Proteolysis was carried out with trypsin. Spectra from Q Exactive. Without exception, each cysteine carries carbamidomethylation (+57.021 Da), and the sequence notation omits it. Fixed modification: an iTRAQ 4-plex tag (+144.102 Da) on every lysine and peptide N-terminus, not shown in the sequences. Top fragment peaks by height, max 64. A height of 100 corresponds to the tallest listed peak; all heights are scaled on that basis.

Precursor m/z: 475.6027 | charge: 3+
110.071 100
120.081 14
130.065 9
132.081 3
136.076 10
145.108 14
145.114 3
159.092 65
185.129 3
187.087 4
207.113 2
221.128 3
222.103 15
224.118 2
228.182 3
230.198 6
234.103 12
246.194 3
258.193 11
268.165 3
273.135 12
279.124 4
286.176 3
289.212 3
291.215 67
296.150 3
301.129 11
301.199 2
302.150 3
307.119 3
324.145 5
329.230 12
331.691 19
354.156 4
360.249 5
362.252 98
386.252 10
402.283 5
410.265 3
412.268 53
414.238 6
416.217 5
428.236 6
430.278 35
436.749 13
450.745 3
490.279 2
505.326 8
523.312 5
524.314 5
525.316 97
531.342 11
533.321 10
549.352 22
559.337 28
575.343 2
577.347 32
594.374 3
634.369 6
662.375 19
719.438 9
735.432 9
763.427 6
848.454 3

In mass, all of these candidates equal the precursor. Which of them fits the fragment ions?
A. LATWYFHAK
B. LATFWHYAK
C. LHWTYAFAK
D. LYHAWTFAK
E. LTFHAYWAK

It's B: LATFWHYAK. Matched b and y ions by option: 5 for A, 12 for B, 3 for C, 3 for D and 3 for E.

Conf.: very strong
Annotation:
  291.215 y1
  362.252 y2
  525.316 y3
  662.375 y4
  331.691 y4 2+
  848.454 y5
  258.193 b1
  329.230 b2
  430.278 b3
  577.347 b4
  763.427 b5
  450.745 b6 2+
  416.217 y5-NH3 2+
  412.268 b3-H2O
  559.337 b4-H2O
  230.198 a1
  402.283 a3
  549.352 a4
  735.432 a5
  273.135 int. HY-CO
  296.150 int. WH-CO
  301.129 int. HY
  324.145 int. WH
  110.071 Imm-H
  120.081 Imm-F
  136.076 Imm-Y
  159.092 Imm-W
  145.108 whole tag